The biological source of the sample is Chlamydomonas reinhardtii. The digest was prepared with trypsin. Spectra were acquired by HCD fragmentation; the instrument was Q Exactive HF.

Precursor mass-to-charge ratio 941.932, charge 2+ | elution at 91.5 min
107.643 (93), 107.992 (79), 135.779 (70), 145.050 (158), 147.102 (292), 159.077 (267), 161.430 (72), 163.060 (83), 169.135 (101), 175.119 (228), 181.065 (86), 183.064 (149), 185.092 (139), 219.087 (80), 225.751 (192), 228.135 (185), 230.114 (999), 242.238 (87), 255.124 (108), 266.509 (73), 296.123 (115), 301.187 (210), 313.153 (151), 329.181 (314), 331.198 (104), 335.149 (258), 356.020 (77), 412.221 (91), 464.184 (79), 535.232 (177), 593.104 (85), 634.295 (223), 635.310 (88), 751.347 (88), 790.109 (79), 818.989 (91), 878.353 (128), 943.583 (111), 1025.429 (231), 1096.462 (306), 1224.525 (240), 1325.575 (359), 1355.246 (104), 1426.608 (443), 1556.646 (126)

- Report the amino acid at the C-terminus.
  Arginine (R).

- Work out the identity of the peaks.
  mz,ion
175.119,y1+ +R
335.149,y2+ +C(+57.02)
464.184,y3+ +E
535.232,y4+ +A
634.295,y5+ +V
878.353,y7+ +ED
1025.429,y8+ +F
1096.462,y9+ +A
1224.525,y10+ +Q
1325.575,y11+ +T
1426.608,y12+ +T
159.077,b2+ +TG
230.114,b3+ +A
329.181,b4+ +V
301.187,a4+
228.135,int VQ

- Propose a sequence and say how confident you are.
  TGAVQTTQAFEDVAEC(+57.02)R
Certainty: almost certain